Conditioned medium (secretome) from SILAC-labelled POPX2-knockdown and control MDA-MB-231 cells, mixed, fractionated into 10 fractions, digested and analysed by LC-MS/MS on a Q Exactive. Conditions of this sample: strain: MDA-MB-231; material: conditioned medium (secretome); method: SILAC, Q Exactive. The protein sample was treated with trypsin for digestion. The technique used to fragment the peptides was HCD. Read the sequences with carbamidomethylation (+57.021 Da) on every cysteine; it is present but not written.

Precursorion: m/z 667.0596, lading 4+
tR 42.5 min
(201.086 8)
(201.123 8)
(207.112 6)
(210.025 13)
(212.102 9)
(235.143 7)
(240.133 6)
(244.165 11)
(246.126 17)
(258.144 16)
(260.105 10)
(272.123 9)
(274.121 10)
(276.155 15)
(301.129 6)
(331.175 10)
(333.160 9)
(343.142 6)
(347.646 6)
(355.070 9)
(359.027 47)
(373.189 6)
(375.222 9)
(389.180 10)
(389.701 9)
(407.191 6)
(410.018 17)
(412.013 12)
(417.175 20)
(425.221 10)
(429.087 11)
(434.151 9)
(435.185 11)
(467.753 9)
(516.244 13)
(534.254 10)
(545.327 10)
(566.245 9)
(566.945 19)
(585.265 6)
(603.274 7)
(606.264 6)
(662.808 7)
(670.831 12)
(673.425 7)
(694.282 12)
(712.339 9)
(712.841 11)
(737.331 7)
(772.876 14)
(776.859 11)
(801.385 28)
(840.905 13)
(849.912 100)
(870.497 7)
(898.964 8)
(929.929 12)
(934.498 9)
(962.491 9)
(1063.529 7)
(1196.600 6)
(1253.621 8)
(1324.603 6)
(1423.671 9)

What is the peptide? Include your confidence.
EAAYVCLCPGGFSGPHCEKGLVEK (prob. 99%)

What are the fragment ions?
{"y2": 276.155, "y3": 375.222, "y5": 545.327, "y6": 673.425, "y8": 962.491, "y10": 1196.600, "y11": 1253.621, "y12 2+": 670.831, "y14 2+": 772.876, "y15 2+": 801.385, "y16 2+": 849.912, "y16 3+": 566.945, "y17 2+": 929.929, "b2": 201.086, "b3": 272.123, "b4": 435.185, "b5": 534.254, "b6": 694.282, "y2-H2O": 258.144, "y16-H2O 2+": 840.905, "b4-H2O": 417.175, "b5-H2O": 516.244, "a4": 407.191, "p-NH3 4+": 662.808, "internal PGG": 212.102, "internal CL-CO": 246.126, "internal VC": 260.105, "internal CL": 274.121, "internal VCL": 373.189, "internal FSGP": 389.180, "internal CLC": 434.151}

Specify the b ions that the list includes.
b2, b3, b4, b5 and b6.

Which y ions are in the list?
y2, y3, y5, y6, y8, y10, y11, y12, y14, y15, y16 and y17.

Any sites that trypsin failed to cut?
Yes, 1; the enzyme did not cut after K19.